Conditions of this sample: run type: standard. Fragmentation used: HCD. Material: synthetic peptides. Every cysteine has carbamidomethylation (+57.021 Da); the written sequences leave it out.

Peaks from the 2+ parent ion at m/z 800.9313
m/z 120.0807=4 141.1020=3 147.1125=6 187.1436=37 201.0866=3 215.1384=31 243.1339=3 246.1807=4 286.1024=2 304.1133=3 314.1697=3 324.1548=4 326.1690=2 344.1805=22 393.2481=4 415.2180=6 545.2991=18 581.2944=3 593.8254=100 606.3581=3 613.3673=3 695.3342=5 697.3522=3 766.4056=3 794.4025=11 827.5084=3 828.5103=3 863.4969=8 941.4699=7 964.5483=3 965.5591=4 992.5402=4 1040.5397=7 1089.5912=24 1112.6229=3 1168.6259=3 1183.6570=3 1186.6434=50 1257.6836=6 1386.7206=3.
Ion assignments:
* 120.0807 = imm F
* 147.1125 = y1
* 187.1436 = a2
* 201.0866 = EA internal
* 215.1384 = b2
* 243.1339 = LE internal
* 246.1807 = y2
* 314.1697 = LEA internal
* 324.1548 = PPE internal
* 326.1690 = b3-H2O
* 344.1805 = b3
* 393.2481 = y3
* 415.2180 = b4
* 545.2991 = y10 2+
* 581.2944 = PPEGTV internal
* 593.8254 = y11 2+
* 606.3581 = y5
* 863.4969 = y8
* 992.5402 = y9
* 1089.5912 = y10
* 1168.6259 = y11-H2O
* 1186.6434 = y11
* 1257.6836 = y12
* 1386.7206 = y13
Assignment: TLEAPPEGTVNVFVK (confidence 99%)
Mods: none; Formula: C73H117N17O23; Calculated mass: 1599.8508 Da